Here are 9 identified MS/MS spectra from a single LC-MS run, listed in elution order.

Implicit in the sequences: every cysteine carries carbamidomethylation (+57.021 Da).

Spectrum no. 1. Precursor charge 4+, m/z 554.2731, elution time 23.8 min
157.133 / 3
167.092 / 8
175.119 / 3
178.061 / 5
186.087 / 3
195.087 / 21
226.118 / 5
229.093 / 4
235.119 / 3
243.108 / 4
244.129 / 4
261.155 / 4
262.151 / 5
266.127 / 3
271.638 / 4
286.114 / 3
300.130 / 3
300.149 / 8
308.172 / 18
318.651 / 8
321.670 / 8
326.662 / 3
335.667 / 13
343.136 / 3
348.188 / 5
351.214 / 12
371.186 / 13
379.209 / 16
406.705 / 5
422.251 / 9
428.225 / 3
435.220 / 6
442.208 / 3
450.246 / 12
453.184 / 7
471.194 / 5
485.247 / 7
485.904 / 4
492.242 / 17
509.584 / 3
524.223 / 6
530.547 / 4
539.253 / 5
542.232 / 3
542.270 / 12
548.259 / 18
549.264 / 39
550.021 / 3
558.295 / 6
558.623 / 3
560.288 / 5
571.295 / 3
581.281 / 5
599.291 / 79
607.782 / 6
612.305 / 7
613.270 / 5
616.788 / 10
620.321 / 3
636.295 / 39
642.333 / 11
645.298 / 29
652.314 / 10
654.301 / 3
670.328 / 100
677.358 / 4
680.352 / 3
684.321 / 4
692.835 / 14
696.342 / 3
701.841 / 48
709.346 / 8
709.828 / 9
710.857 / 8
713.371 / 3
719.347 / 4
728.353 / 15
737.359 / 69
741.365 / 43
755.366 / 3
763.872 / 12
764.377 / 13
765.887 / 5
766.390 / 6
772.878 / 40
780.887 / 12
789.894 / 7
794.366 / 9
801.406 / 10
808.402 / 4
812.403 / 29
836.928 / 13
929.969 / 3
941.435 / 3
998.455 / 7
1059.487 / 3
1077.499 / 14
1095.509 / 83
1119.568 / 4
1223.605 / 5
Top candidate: KAGGGGGGGAAALGHPGFGTSGGSSNK
Conf.: 99%
Chemical formula: C91H144N32O33
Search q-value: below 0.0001
Peak annotations: 167.092 -> int(GH-CO); 186.087 -> int(AGG); 195.087 -> int(GH); 229.093 -> int(GGGG); 235.119 -> int(HP); 243.108 -> int(AGGG); 244.129 -> y(2)-NH3; 261.155 -> y(2); 266.127 -> y(6)-H2O^2; 271.638 -> b(8)^2; 300.149 -> b(9)^2; 308.172 -> int(LGH); 318.651 -> y(7)^2; 326.662 -> b(10)-H2O^2; 335.667 -> b(10)^2; 348.188 -> y(3); 371.186 -> b(11)^2; 379.209 -> int(ALGH); 406.705 -> b(12)^2; 428.225 -> b(6); 435.220 -> y(4); 485.247 -> b(7); 492.242 -> y(5); 539.253 -> y(12)-H2O^2; 542.270 -> b(8); 548.259 -> y(12)^2; 549.264 -> y(6); 550.021 -> prec-NH3^4; 560.288 -> b(15)^2; 571.295 -> a(9); 581.281 -> b(9)-H2O; 599.291 -> b(9); 607.782 -> y(13)-H2O^2; 616.788 -> y(13)^2; 636.295 -> y(7); 642.333 -> a(10); 645.298 -> y(14)^2; 652.314 -> b(10)-H2O; 670.328 -> b(10); 692.835 -> y(15)-H2O^2; 701.841 -> y(15)^2; 710.857 -> b(18)^2; 713.371 -> a(11); 728.353 -> y(16)-H2O^2; 737.359 -> y(16)^2; 741.365 -> b(11); 763.872 -> y(17)-H2O^2; 764.377 -> y(17)-H2O^2 13C; 772.878 -> y(17)^2; 780.887 -> b(20)-H2O^2; 789.894 -> b(20)^2; 794.366 -> y(9); 808.402 -> y(18)^2; 812.403 -> b(12); 941.435 -> y(10); 998.455 -> y(11); 1077.499 -> y(12)-H2O; 1095.509 -> y(12); 1119.568 -> b(15)

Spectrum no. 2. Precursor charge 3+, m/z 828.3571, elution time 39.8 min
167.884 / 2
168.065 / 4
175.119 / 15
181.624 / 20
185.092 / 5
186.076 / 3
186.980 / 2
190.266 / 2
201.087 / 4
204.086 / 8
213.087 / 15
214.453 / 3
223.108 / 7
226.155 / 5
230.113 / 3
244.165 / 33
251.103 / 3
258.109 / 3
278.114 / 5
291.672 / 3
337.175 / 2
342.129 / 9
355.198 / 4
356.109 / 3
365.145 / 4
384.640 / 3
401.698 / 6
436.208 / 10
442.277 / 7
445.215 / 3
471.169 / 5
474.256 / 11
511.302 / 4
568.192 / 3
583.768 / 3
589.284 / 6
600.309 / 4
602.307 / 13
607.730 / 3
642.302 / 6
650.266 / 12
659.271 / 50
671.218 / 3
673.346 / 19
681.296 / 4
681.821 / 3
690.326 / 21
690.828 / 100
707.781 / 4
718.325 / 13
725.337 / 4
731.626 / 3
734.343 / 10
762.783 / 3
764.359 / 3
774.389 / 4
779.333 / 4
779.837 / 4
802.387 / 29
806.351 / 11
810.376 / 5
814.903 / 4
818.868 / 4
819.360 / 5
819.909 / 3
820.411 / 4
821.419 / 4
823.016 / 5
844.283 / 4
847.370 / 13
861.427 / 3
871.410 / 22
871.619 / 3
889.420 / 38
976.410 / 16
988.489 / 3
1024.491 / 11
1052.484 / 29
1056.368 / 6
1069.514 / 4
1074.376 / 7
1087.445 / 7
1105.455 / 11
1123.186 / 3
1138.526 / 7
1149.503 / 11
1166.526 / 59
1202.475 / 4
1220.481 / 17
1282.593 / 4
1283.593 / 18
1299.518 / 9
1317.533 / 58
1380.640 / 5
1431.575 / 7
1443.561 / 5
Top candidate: RVSVCAESYNPDEEEEDTEPK
Conf.: 99%
Chemical formula: C101H155N27O44S
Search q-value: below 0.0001
Peak annotations: 185.092 -> int(PD-CO); 201.087 -> int(AE); 213.087 -> int(PD); 223.108 -> int(SY-CO); 226.155 -> y(2)-H2O; 244.165 -> y(2); 251.103 -> int(SY); 278.114 -> int(YN); 337.175 -> b(6)^2; 342.129 -> int(PDE); 355.198 -> y(3)-H2O; 365.145 -> int(SYN); 401.698 -> b(7)^2; 436.208 -> b(8)-H2O^2; 442.277 -> b(4); 445.215 -> b(8)^2; 471.169 -> int(PDEE); 474.256 -> y(4); 583.768 -> b(10)^2; 589.284 -> y(5); 602.307 -> b(5); 650.266 -> y(11)-H2O^2; 659.271 -> y(11)^2; 673.346 -> b(6); 681.296 -> b(12)-NH3^2; 707.781 -> y(12)-NH3^2; 718.325 -> y(6); 774.389 -> a(7); 802.387 -> b(7); 847.370 -> y(7); 861.427 -> a(8); 871.410 -> b(8)-H2O; 889.420 -> b(8); 976.410 -> y(8); 1024.491 -> a(9); 1052.484 -> b(9); 1087.445 -> y(9)-H2O; 1105.455 -> y(9); 1138.526 -> a(10); 1149.503 -> b(10)-NH3; 1166.526 -> b(10); 1202.475 -> y(10)-H2O; 1220.481 -> y(10); 1299.518 -> y(11)-H2O; 1317.533 -> y(11); 1431.575 -> y(12)

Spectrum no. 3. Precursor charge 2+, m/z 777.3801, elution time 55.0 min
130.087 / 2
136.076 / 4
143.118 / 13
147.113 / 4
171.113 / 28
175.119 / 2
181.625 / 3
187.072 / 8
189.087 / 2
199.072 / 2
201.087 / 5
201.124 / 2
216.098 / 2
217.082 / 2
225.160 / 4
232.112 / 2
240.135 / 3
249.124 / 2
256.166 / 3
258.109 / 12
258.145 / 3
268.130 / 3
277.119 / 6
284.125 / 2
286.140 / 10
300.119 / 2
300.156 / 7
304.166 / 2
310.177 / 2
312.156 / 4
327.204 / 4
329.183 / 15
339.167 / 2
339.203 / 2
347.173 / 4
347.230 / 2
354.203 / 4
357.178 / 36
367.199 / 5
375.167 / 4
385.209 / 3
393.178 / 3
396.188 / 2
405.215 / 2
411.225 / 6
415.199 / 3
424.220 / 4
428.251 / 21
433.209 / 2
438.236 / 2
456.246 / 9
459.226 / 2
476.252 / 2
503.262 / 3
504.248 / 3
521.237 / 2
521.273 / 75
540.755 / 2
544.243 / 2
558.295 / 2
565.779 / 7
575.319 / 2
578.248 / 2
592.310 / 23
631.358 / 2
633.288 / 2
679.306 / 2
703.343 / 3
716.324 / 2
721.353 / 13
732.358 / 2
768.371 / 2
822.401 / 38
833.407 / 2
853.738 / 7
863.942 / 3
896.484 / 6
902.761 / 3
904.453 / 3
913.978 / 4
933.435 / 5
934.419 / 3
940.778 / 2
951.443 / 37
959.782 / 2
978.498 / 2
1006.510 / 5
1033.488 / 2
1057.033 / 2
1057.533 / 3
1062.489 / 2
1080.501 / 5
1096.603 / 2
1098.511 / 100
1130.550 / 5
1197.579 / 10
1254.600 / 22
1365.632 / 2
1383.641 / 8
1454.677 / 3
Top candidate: VAEGVFETEAPGGYK
Conf.: 99%
Chemical formula: C70H104N16O24
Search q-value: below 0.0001
Peak annotations: 130.087 -> y(1)-NH3; 136.076 -> imm. Y; 143.118 -> a(2); 147.113 -> y(1); 171.113 -> b(2); 187.072 -> int(EG); 201.087 -> int(AE); 249.124 -> int(FE-CO); 258.109 -> int(AEG); 268.130 -> int(EGV-H2O); 277.119 -> int(FE); 286.140 -> int(EGV); 300.156 -> b(3); 304.166 -> int(GVF); 310.177 -> y(2); 329.183 -> a(4); 339.167 -> b(4)-H2O; 357.178 -> b(4); 367.199 -> y(3); 375.167 -> int(PGGY); 424.220 -> y(4); 428.251 -> a(5); 433.209 -> int(EGVF); 438.236 -> b(5)-H2O; 456.246 -> b(5); 504.248 -> y(5)-NH3; 521.273 -> y(5); 540.755 -> y(10)-H2O^2; 592.310 -> y(6); 703.343 -> y(7)-H2O; 721.353 -> y(7); 732.358 -> b(7); 768.371 -> prec-H2O^2; 822.401 -> y(8); 833.407 -> b(8); 933.435 -> y(9)-H2O; 934.419 -> y(9)-NH3; 951.443 -> y(9); 1033.488 -> b(10); 1080.501 -> y(10)-H2O; 1098.511 -> y(10); 1197.579 -> y(11); 1254.600 -> y(12); 1365.632 -> y(13)-H2O; 1383.641 -> y(13); 1454.677 -> y(14)

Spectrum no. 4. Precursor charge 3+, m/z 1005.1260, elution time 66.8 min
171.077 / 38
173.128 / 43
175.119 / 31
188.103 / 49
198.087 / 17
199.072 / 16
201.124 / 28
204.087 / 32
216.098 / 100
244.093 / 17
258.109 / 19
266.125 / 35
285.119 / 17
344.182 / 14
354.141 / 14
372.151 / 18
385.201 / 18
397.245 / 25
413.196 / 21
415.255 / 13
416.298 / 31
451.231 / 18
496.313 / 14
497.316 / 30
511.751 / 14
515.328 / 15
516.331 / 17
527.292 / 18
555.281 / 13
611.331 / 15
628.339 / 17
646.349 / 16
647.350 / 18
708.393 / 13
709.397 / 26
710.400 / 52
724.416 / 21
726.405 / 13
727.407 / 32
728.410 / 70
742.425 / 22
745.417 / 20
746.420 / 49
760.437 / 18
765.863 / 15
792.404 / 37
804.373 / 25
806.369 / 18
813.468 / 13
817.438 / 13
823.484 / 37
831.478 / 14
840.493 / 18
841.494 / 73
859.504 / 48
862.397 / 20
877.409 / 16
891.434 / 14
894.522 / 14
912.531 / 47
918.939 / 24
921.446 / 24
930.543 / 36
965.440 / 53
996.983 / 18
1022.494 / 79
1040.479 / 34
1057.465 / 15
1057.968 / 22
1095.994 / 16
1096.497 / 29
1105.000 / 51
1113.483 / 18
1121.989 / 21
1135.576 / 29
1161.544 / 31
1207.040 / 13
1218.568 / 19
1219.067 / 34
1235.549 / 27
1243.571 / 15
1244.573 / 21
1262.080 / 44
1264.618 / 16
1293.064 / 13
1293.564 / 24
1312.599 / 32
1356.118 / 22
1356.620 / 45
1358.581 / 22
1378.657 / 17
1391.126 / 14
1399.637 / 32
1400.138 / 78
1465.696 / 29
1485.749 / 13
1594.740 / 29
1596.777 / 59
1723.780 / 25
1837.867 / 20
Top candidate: NTSSTSNIENELEESNEITECTDLRK
Conf.: 99%
Chemical formula: C119H197N35O54S
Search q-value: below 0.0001
Peak annotations: 188.103 -> a(2); 198.087 -> b(2)-H2O; 199.072 -> b(2)-NH3; 216.098 -> b(2); 285.119 -> b(3)-H2O; 344.182 -> int(EIT); 372.151 -> b(4)-H2O; 416.298 -> y(3); 511.751 -> y(8)^2; 792.404 -> y(6); 862.397 -> y(14)^2; 918.939 -> y(15)^2; 921.446 -> y(7); 1022.494 -> y(8); 1040.479 -> y(17)^2; 1095.994 -> y(18)-H2O^2; 1096.497 -> y(18)-NH3^2; 1105.000 -> y(18)^2; 1135.576 -> y(9); 1161.544 -> y(19)^2; 1218.568 -> y(20)^2; 1219.067 -> y(20)^2 13C; 1262.080 -> y(21)^2; 1264.618 -> y(10); 1312.599 -> y(22)^2; 1356.118 -> y(23)^2; 1356.620 -> y(23)^2 13C; 1378.657 -> y(11); 1391.126 -> y(24)-NH3^2; 1399.637 -> y(24)^2; 1400.138 -> y(24)^2 13C; 1465.696 -> y(12); 1594.740 -> y(13); 1723.780 -> y(14)

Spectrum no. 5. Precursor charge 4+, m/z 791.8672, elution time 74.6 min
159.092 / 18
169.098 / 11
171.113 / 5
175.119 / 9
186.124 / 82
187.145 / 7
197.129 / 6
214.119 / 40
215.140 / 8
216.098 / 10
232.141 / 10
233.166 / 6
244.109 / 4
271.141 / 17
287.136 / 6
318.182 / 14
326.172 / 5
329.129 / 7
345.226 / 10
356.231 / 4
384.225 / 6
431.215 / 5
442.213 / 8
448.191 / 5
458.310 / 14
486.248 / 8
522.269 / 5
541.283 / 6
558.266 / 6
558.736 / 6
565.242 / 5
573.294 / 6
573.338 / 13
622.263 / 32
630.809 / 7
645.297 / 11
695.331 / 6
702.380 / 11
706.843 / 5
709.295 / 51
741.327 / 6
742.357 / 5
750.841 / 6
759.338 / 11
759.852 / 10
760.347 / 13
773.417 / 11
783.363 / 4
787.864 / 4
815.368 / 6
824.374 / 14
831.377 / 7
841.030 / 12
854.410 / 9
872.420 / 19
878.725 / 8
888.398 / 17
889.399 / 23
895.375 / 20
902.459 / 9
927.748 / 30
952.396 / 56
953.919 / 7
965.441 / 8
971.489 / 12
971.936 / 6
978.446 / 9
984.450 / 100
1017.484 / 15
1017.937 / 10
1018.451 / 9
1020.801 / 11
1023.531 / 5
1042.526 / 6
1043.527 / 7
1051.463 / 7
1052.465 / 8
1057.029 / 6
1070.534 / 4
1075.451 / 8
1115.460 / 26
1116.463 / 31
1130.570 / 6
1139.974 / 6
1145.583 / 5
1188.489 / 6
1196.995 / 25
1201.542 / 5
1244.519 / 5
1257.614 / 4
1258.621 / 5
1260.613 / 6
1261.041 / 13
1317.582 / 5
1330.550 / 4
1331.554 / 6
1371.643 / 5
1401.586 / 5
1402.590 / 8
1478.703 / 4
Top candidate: NVGIFLKNEDEEEEEEDKDEAEDLLGR
Conf.: 99%
Chemical formula: C132H206N34O56
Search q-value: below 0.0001
Peak annotations: 171.113 -> int(GI); 175.119 -> y(1); 186.124 -> a(2); 214.119 -> b(2); 232.141 -> y(2); 271.141 -> b(3); 318.182 -> int(GIF); 345.226 -> y(3); 356.231 -> a(4); 384.225 -> b(4); 458.310 -> y(4); 573.294 -> y(10)^2; 573.338 -> y(5); 630.809 -> y(11)^2; 695.331 -> y(12)^2; 702.380 -> y(6); 759.852 -> y(13)^2; 760.347 -> y(13)^2 13C; 773.417 -> y(7); 815.368 -> b(14)-NH3^2; 824.374 -> y(14)^2; 841.030 -> y(21)^3; 878.725 -> y(22)^3; 888.398 -> b(15)^2; 902.459 -> y(8); 927.748 -> y(23)^3; 965.441 -> y(24)^3; 978.446 -> b(25)^3; 984.450 -> y(25)^3; 1017.484 -> y(9); 1017.937 -> y(17)^2; 1075.451 -> y(18)^2; 1139.974 -> y(19)^2; 1145.583 -> y(10); 1188.489 -> y(20)-NH3^2; 1196.995 -> y(20)^2; 1260.613 -> y(11); 1261.041 -> y(21)^2; 1317.582 -> y(22)^2; 1371.643 -> b(12)-NH3
Likely also present: LTESPCALVASQYGWSGNM[Oxidation]ER, charge 3, m/z 791.36; its peaks: 215.140 -> b(2); 431.215 -> b(4); 565.242 -> y(4); 622.263 -> y(5); 709.295 -> y(6); 759.338 -> b(7); 872.420 -> b(8); 895.375 -> y(7); 952.396 -> y(8); 971.489 -> b(9); 1042.526 -> b(10); 1115.460 -> y(9); 1257.614 -> b(12); 1330.550 -> y(11); 1401.586 -> y(12)

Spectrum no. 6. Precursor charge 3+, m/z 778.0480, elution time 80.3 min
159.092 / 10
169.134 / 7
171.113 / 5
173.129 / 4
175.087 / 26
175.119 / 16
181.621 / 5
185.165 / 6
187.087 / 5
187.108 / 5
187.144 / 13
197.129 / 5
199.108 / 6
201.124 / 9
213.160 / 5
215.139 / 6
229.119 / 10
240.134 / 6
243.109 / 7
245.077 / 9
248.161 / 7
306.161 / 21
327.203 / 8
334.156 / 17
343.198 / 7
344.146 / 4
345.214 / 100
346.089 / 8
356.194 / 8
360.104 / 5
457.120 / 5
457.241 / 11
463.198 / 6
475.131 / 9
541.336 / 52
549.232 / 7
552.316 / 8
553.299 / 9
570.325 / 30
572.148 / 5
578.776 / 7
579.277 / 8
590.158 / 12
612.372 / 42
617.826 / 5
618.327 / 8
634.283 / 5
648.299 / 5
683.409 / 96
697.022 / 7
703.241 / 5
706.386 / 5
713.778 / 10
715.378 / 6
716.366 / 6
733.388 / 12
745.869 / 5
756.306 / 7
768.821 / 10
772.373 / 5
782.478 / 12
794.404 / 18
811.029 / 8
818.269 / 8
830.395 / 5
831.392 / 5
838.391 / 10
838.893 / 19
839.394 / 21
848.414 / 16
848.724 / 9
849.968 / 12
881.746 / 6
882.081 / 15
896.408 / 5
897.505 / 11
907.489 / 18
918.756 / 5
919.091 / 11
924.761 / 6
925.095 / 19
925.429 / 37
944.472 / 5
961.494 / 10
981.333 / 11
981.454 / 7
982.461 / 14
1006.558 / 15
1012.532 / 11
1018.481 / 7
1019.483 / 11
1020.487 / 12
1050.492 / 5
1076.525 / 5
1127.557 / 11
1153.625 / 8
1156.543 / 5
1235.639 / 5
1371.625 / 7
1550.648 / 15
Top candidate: TIQNLYDLDEDDDVAAPVPTK
Conf.: 99%
Chemical formula: C101H158N24O39
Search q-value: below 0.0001
Peak annotations: 171.113 -> int(VA); 187.144 -> a(2); 197.129 -> b(2)-H2O; 199.108 -> int(PT); 201.124 -> int(DL-CO); 215.139 -> b(2); 229.119 -> int(DL); 240.134 -> int(AAP); 243.109 -> int(QN); 245.077 -> int(DE); 248.161 -> y(2); 327.203 -> y(3)-H2O; 343.198 -> b(3); 344.146 -> int(DLD); 345.214 -> y(3); 346.089 -> int(DDD); 356.194 -> int(IQN); 360.104 -> int(DED); 457.241 -> b(4); 475.131 -> int(DEDD); 541.336 -> y(5); 552.316 -> b(5)-H2O; 553.299 -> b(5)-NH3; 570.325 -> b(5); 612.372 -> y(6); 683.409 -> y(7); 715.378 -> b(6)-H2O; 716.366 -> b(6)-NH3; 733.388 -> b(6); 772.373 -> prec-NH3^3; 782.478 -> y(8); 831.392 -> b(7)-NH3; 848.414 -> b(7); 897.505 -> y(9); 944.472 -> b(8)-NH3; 961.494 -> b(8); 1012.532 -> y(10); 1050.492 -> y(19)-H2O^2; 1076.525 -> b(9); 1127.557 -> y(11); 1371.625 -> y(13); 1550.648 -> b(13)

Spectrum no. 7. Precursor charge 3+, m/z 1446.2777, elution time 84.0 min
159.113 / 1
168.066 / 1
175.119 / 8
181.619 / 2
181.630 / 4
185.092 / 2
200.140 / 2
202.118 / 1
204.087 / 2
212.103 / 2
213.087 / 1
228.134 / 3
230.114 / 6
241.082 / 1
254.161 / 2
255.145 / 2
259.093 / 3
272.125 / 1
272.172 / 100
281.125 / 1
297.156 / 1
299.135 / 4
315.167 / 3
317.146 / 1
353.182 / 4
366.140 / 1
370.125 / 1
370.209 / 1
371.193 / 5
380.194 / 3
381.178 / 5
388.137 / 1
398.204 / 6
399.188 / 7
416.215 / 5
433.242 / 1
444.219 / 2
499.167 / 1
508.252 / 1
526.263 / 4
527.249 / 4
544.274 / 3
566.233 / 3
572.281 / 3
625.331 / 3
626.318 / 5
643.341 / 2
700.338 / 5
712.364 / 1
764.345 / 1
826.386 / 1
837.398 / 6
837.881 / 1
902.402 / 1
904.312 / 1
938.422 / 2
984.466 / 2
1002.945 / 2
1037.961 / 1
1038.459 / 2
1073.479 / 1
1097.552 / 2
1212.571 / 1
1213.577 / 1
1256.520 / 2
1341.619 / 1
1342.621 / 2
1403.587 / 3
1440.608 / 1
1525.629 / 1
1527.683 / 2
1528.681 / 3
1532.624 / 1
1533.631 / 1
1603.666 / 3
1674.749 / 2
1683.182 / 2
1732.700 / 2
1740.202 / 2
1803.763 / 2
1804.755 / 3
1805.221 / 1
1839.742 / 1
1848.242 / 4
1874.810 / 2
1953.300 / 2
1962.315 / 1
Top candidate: QTSVQVSENGEEEEEEEEEAAEAEFGEEDLFHQQGDPR
Conf.: 99%
Chemical formula: C178H262N48O79
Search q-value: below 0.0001
Peak annotations: 175.119 -> y(1); 200.140 -> int(VQ-CO); 202.118 -> a(2); 212.103 -> b(2)-H2O; 213.087 -> b(2)-NH3; 228.134 -> int(VQ); 230.114 -> b(2); 241.082 -> int(EE-H2O); 254.161 -> y(2)-H2O; 255.145 -> y(2)-NH3; 259.093 -> int(EE); 272.125 -> int(EAA); 272.172 -> y(2); 297.156 -> int(SVQ-H2O); 299.135 -> b(3)-H2O; 315.167 -> int(SVQ); 317.146 -> b(3); 370.125 -> int(EEE-H2O); 388.137 -> int(EEE); 398.204 -> b(4)-H2O; 399.188 -> b(4)-NH3; 416.215 -> b(4); 444.219 -> y(4); 526.263 -> b(5)-H2O; 527.249 -> b(5)-NH3; 544.274 -> b(5); 572.281 -> y(5); 625.331 -> b(6)-H2O; 626.318 -> b(6)-NH3; 643.341 -> b(6); 700.338 -> y(6); 712.364 -> b(7)-H2O; 764.345 -> y(13)^2; 837.398 -> y(7); 837.881 -> y(14)^2; 902.402 -> y(15)^2; 984.466 -> y(8); 1037.961 -> y(18)^2; 1038.459 -> y(18)^2 13C; 1073.479 -> y(19)^2; 1097.552 -> y(9); 1212.571 -> y(10); 1213.577 -> y(10) 13C; 1341.619 -> y(11); 1342.621 -> y(11) 13C; 1403.587 -> y(37)^3; 1440.608 -> prec-NH3^3; 1527.683 -> y(13); 1528.681 -> y(13) 13C; 1674.749 -> y(14)

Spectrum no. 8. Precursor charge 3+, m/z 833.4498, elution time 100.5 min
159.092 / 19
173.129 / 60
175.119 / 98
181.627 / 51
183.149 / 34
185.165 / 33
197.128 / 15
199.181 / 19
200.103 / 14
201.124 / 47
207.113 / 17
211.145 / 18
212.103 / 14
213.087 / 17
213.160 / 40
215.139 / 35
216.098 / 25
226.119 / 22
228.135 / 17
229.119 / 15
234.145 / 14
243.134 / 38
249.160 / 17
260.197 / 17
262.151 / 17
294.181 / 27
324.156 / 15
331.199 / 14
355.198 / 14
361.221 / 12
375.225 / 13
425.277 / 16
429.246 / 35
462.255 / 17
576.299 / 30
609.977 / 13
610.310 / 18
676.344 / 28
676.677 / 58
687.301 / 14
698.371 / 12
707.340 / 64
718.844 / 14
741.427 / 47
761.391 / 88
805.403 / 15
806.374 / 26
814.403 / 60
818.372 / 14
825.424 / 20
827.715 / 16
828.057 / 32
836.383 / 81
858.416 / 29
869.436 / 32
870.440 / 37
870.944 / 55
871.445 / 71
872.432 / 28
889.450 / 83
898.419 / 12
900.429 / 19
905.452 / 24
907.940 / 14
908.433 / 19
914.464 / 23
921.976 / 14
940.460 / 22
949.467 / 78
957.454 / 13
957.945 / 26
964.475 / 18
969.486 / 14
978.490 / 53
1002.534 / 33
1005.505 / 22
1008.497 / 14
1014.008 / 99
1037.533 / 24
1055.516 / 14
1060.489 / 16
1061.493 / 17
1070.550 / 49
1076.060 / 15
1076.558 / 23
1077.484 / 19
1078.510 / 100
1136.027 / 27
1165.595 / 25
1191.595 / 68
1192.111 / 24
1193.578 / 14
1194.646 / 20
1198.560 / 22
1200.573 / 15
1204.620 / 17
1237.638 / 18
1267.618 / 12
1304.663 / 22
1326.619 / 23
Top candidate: LTPIPSISPDLQAYLQGNTQVSR
Conf.: 90%
Chemical formula: C110H180N30O36
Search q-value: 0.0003
Peak annotations: 175.119 -> y(1); 197.128 -> b(2)-H2O; 215.139 -> b(2); 262.151 -> y(2); 294.181 -> b(3)-H2O; 361.221 -> y(3); 425.277 -> b(4); 610.310 -> y(11)-NH3^2; 761.391 -> y(7); 871.445 -> y(8)-H2O; 872.432 -> y(8)-NH3; 889.450 -> y(8); 1002.534 -> y(9); 1037.533 -> y(19)^2; 1165.595 -> y(10)

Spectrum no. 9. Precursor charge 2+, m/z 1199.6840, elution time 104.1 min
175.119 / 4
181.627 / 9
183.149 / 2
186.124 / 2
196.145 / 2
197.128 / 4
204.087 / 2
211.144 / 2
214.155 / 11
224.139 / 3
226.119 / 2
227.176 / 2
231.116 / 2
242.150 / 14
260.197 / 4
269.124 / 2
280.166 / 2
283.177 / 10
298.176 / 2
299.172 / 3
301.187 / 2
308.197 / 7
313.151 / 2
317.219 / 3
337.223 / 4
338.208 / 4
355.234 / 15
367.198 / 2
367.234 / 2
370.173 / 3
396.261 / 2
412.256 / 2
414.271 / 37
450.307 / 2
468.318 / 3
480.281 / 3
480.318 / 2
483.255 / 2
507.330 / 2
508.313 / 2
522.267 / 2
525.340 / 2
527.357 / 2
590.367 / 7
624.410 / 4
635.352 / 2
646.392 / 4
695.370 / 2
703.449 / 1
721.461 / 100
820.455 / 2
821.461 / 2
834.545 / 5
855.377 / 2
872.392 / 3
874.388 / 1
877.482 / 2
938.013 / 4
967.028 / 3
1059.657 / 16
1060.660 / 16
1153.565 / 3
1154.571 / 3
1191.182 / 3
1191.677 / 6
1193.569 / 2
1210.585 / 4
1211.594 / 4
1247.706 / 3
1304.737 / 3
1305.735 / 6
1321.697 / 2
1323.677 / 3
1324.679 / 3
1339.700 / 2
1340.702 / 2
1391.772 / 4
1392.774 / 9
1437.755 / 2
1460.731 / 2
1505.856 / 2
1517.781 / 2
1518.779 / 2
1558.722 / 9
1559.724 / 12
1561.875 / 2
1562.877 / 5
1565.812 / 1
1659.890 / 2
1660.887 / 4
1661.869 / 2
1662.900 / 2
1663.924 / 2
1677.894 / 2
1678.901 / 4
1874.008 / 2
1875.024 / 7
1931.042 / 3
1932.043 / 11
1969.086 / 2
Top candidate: QILLGPNTGLSGGMPGALPPLPGKI
Conf.: 99%
Chemical formula: C109H184N28O30S
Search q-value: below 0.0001
Peak annotations: 183.149 -> int(LP-CO); 186.124 -> int(GK); 211.144 -> int(LP); 214.155 -> a(2); 224.139 -> b(2)-H2O; 226.119 -> int(PGA); 227.176 -> int(IL); 242.150 -> b(2); 260.197 -> y(2); 269.124 -> int(GPN); 283.177 -> int(PGK); 308.197 -> int(LPP); 313.151 -> int(PNT); 317.219 -> y(3); 337.223 -> b(3)-H2O; 338.208 -> b(3)-NH3; 355.234 -> b(3); 370.173 -> int(GPNT); 396.261 -> y(4)-H2O; 414.271 -> y(4); 450.307 -> b(4)-H2O; 468.318 -> b(4); 483.255 -> int(PNTGL); 507.330 -> b(5)-H2O; 508.313 -> b(5)-NH3; 525.340 -> b(5); 527.357 -> y(5); 590.367 -> int(PPLPGK); 624.410 -> y(6); 721.461 -> y(7); 820.455 -> b(8)-NH3; 834.545 -> y(8); 877.482 -> b(9)-NH3; 1059.657 -> y(11); 1060.660 -> y(11) 13C; 1304.737 -> y(14); 1321.697 -> b(14)-H2O; 1339.700 -> b(14); 1340.702 -> b(14) 13C; 1391.772 -> y(15); 1561.875 -> y(17); 1659.890 -> b(18)-H2O; 1660.887 -> b(18)-NH3; 1677.894 -> b(18); 1874.008 -> y(20); 1931.042 -> y(21)

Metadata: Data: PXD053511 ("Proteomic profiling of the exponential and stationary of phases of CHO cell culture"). Taxonomy: Cricetulus griseus. A non-antibody-producing CHO-K1GS cell line was grown in shake flasks to compare the proteome of exponential and stationary growth phases. Cells were harvested at 96 h (exponential, n = 4 flasks) and at 168 h (stationary, n = 4 flasks) after seeding. Recorded for this sample: strain: CHO-K1GS (non-antibody producing); material: cell pellet; medium: CD FortiCHO with 4 mM L-glutamine; treatment: cycloheximide before harvest; dose: 100 µg/ml for 5 min; time: 96 h (exponential phase). For digestion, trypsin was used. Precursors were fragmented using HCD; instrument: Orbitrap Eclipse.